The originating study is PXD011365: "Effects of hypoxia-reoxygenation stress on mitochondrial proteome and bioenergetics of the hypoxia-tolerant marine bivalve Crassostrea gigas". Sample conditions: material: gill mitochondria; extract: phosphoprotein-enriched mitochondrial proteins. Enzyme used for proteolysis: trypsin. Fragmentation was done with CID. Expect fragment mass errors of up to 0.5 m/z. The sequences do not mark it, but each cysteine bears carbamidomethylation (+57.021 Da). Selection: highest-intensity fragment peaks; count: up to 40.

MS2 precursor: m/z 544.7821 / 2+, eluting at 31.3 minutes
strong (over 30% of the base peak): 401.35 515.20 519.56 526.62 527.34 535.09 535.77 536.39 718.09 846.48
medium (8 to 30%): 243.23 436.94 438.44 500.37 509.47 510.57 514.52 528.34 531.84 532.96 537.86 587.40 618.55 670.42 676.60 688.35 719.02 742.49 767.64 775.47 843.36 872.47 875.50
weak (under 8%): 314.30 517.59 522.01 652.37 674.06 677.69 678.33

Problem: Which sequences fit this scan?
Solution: IEASTSVPER
Est. probability: 0.99

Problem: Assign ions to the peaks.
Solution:
ion	m/z
y4+	500.37
y5+	587.40
y7+	775.47
y8+	846.48
b2+	243.23
b3+	314.30
y3+ or b4+	401.35
b7-H2O+ or y6-H2O+	670.42
y6+ or b7+	688.35
p-H2O++	535.77